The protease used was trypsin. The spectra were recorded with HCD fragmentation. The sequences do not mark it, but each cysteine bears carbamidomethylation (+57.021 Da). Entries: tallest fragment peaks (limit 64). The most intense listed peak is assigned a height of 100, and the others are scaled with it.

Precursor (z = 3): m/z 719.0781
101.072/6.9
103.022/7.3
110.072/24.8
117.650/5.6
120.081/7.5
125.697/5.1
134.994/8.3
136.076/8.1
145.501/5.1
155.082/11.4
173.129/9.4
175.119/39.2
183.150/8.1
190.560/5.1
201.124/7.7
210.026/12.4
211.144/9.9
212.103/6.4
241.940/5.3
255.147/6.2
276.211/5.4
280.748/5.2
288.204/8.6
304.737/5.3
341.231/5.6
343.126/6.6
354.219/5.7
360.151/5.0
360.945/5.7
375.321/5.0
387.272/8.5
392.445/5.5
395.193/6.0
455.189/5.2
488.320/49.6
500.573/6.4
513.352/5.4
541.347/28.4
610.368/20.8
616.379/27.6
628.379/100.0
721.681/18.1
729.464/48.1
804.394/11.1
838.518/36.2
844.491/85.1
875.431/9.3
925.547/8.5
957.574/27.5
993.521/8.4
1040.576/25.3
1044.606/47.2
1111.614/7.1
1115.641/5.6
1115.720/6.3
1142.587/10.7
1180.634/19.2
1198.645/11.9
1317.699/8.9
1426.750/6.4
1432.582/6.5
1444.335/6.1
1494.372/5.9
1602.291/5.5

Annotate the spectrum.
175.119 y(1); 288.204 y(2); 387.272 y(3); 488.320 y(4); 616.379 y(5); 729.464 y(6); 844.491 y(7); 957.574 y(8); 1044.606 y(9); 1115.641 y(10); 1317.699 y(12); 341.231 b(3); 541.347 b(5); 628.379 b(6); 838.518 b(8); 925.547 b(9); 1040.576 b(10); 1111.614 b(11); 1198.645 b(12); 1426.750 b(14); 610.368 b(6)-H2O; 1180.634 b(12)-H2O; 513.352 a(5); 173.129 int(LS-CO); 183.150 int(PL-CO); 201.124 int(LS); 211.144 int(PL); 101.072 Q immonium

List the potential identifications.
RALSISPLSDASLDLQTVIR - 99%

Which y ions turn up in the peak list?
y1, y2, y3, y4, y5, y6, y7, y8, y9, y10 and y12.

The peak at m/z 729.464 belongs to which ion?
The peak at m/z 729.464 comes from y(6), that is, the last 6 residues (LQTVIR), charge 1+.